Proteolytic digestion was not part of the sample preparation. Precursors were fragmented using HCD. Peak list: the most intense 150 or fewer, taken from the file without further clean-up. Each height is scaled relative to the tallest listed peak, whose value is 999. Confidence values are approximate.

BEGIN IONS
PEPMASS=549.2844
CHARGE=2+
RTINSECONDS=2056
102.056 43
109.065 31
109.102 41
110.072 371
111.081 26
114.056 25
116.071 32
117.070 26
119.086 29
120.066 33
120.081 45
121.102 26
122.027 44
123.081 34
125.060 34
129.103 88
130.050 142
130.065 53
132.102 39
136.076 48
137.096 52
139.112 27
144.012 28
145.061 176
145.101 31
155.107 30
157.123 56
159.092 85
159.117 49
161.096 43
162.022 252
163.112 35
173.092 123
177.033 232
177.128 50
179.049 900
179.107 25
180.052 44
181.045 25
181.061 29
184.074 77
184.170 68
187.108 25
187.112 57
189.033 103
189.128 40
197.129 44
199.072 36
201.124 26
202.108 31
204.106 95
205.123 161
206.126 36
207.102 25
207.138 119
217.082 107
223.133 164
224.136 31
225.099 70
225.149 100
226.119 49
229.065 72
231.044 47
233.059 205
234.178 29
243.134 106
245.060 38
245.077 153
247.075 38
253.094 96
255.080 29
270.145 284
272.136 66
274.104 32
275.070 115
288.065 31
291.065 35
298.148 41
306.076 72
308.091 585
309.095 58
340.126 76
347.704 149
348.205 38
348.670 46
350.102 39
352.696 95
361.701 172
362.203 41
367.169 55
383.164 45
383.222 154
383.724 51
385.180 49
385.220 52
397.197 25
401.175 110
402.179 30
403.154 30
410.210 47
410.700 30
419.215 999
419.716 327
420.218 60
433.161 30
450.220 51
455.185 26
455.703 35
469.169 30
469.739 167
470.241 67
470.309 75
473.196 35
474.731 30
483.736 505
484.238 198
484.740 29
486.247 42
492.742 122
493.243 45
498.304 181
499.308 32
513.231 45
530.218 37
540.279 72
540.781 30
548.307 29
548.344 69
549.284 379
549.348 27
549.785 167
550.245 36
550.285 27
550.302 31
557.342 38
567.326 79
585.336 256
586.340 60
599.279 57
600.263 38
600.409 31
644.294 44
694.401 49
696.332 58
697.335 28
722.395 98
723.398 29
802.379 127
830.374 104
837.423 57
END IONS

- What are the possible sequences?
  RDLISHDEL
Estimated confidence: 0.99

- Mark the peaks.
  [(102.056, "imm(E)"), (110.072, "imm(H)"), (132.102, "y1"), (243.134, "y2-H2O"), (272.136, "b2"), (340.126, "int(SHD)"), (352.696, "b6-H2O²⁺"), (361.701, "b6²⁺"), (362.203, "b6²⁺ iso1"), (385.220, "b3"), (410.210, "b7-H2O²⁺"), (410.700, "b7-NH3²⁺"), (419.215, "b7²⁺"), (419.716, "b7²⁺ iso1"), (420.218, "b7²⁺ iso2"), (469.169, "int(SHDE)"), (470.309, "a4"), (474.731, "b8-H2O²⁺"), (483.736, "b8²⁺"), (484.238, "b8²⁺ iso1"), (484.740, "b8²⁺ iso2"), (498.304, "b4"), (499.308, "b4 iso1"), (513.231, "y4"), (540.279, "precursor-H2O²⁺"), (540.781, "precursor-H2O²⁺ iso1"), (549.284, "precursor²⁺"), (549.785, "precursor²⁺ iso1"), (550.285, "precursor²⁺ iso2"), (557.342, "a5"), (567.326, "b5-H2O"), (585.336, "b5"), (586.340, "b5 iso1"), (600.263, "y5"), (694.401, "a6"), (722.395, "b6"), (723.398, "b6 iso1"), (837.423, "b7")]